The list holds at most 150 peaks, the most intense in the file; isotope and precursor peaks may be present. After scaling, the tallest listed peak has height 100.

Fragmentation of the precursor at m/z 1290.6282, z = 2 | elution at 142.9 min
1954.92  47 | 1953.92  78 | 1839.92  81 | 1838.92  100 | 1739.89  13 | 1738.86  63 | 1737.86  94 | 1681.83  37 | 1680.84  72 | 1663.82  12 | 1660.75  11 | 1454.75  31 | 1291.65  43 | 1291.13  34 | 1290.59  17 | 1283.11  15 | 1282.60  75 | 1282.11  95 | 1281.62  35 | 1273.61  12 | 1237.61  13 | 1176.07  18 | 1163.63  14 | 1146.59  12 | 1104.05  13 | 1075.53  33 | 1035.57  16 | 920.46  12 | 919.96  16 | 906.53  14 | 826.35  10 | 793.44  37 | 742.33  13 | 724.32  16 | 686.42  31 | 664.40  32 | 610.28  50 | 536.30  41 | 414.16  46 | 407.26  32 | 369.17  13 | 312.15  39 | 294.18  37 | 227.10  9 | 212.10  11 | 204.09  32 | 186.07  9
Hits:
1) QTSGGPVDTGPEYQQELEKELFK (prob. 99%)
Molecular formula: C113H174N28O41 | Bonds covered: 16 of 22 | Precursor neutral mass: 2579.242 Da | Stretches of unproven order: Q1-T2, S3-G4, P6-V7, P11-E12, Y13-Q14, F22-K23
Ion assignments:
* 212.10 = b2-H2O
* 227.10 = int(PE)
* 294.18 = y2
* 312.15 = int(PVD)
* 369.17 = int(GPVD)
* 407.26 = y3
* 414.16 = b5-NH3
* 536.30 = y4
* 610.28 = b7-NH3
* 664.40 = y5
* 724.32 = b8-H2O
* 742.33 = b8
* 793.44 = y6
* 826.35 = b9-NH3
* 906.53 = y7
* 919.96 = y15++
* 920.46 = y15++ isotope
* 1035.57 = y8
* 1075.53 = y18++
* 1104.05 = y19++
* 1146.59 = y9-NH3
* 1163.63 = y9
* 1176.07 = y21++
* 1281.62 = parent-H2O++
* 1282.11 = parent-NH3++
* 1282.60 = parent-NH3++ isotope
* 1283.11 = parent-NH3++ 2nd isotope
* 1454.75 = y11
* 1663.82 = y13-NH3
* 1680.84 = y13
* 1737.86 = y14
* 1738.86 = y14 isotope
* 1838.92 = y15
* 1839.92 = y15 isotope
* 1953.92 = y16
* 1954.92 = y16 isotope

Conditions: The study's record names Macaca mulatta and Rattus norvegicus. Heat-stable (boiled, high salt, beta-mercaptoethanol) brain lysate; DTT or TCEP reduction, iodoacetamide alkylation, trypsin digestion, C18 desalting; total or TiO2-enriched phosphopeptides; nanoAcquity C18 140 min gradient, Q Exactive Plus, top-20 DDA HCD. Conditions of this sample: material: dorsolateral prefrontal cortex; time: 19.5 years of age; age group: aged, low tau phosphorylation; extract: heat-stable fraction, total lysate (unenriched). Proteins were cut into peptides with trypsin.